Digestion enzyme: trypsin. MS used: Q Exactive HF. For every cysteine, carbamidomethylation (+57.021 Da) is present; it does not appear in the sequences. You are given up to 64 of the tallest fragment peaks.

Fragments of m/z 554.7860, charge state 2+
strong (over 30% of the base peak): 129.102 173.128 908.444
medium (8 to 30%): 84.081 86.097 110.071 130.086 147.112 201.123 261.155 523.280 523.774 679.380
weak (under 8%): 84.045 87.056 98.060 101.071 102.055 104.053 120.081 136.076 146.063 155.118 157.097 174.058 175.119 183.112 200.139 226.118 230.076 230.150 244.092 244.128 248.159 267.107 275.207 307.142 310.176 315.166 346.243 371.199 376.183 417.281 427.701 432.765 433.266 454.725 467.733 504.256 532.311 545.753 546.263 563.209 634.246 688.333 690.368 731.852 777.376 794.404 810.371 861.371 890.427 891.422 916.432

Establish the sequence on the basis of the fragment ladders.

The precursor appears at m/z 554.7860 with charge 2+; its neutral mass is 1107.557 Da.

y series, read from the C-terminus, starting from water plus a proton (19.018):
y1 147.112: +128.094 = K
y2 275.207: +128.095 = K
y3 346.243: +71.036 = A
y4 417.281: +71.038 = A
y5 532.311: +115.030 = D
y6 679.380: +147.069 = F
y7 794.404: +115.024 = D
y8 908.444: +114.040 = N
From the last y ion to the whole peptide (MH+): 200.12 = a mass that would fit L/I + S, or T + V

b ions: N-terminus first, starting mass one proton (1.007):
b2 201.123: +200.116 = a mass that would fit L/I + S, or T + V
b3 315.166: +114.043 = N

Combined: [200.116 Da]NDFDAAKK. These steps give only the mass of each gap.

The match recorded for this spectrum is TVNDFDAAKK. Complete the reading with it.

200.116 Da is TV, whose residues add up to 200.116.
The whole peptide comes to 1107.556 Da, against 1107.557 measured.

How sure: confident
Assignments:
y_1 147.112
y_2 275.207
y_3 346.243
y_4 417.281
y_5 532.311
y_6 679.380
y_7 794.404
y_8 908.444
y_8^2+ 454.725
y_9^2+ 504.256
b_2 201.123
b_3 315.166
y_1-18 129.102
y_1-17 130.086
y_7-17 777.376
y_8-18 890.427
y_8-17 891.422
b_2-18 183.112
a_2 173.128
parent-17^2+ 546.263
internal-AK 200.139
internal-ND 230.076
imm K-17 84.081
imm N 87.056
imm F 120.081